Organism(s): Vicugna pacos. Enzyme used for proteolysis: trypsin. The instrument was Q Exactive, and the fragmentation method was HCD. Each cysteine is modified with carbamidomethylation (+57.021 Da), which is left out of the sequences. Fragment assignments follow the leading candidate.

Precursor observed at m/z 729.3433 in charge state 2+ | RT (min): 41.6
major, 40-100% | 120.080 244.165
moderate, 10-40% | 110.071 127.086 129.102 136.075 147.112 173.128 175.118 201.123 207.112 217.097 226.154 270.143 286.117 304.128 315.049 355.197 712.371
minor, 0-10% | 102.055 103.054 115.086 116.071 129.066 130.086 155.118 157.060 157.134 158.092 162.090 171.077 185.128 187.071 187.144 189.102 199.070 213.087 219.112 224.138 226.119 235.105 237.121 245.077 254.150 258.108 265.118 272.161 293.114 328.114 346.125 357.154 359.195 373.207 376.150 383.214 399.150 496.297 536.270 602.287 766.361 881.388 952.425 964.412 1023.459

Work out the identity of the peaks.
147.112: y1; 244.165: y2; 373.207: y3; 536.270: y4; 766.361: y6; 881.388: y7; 952.425: y8; 1023.459: y9; 235.105: b2; 129.102: y1-H2O; 130.086: y1-NH3; 226.154: y2-H2O; 355.197: y3-H2O; 217.097: b2-H2O; 304.128: b3-H2O; 207.112: a2; 157.134: int(LA-CO); 173.128: int(SL-CO); 185.128: int(LA); 187.071: int(AD); 201.123: int(SL); 237.121: int(TY-CO); 245.077: int(DE); 254.150: int(SLA-H2O); 258.108: int(AAD); 265.118: int(TY); 272.161: int(SLA); 293.114: int(YE); 328.114: int(DET-H2O); 346.125: int(DET); 359.195: int(SSLA); 102.055: immonium E; 120.080: immonium F; 136.075: immonium Y

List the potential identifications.
* FSSLAADETYEPK: almost certain, 99%